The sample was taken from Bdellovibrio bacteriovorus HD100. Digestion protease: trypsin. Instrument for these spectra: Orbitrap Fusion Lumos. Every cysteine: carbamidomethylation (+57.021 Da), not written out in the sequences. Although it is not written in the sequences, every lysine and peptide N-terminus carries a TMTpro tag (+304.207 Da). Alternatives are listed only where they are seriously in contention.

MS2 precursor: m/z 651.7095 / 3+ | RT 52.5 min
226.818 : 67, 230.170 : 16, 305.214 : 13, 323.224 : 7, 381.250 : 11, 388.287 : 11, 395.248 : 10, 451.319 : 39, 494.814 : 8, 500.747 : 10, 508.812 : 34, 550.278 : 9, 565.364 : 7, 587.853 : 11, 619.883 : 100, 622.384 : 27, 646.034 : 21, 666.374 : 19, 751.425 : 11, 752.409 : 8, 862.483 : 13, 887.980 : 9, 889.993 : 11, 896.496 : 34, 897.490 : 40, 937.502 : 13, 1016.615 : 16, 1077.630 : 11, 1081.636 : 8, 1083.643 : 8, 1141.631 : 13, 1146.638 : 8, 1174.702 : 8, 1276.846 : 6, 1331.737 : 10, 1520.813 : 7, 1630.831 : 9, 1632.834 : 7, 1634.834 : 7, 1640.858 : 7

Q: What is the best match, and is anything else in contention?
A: RISQVQWEGNK
Estimated probability: 99%

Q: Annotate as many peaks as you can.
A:
  305.21 cleaved tag
  395.25 b4++
  451.32 y1+
  508.81 b6++
  565.36 y2+
  622.38 y3+
  646.03 precursor-NH3+++
  666.37 b8++
  751.43 y4+
  937.50 y5+
  1016.62 b6+
  1331.74 b8+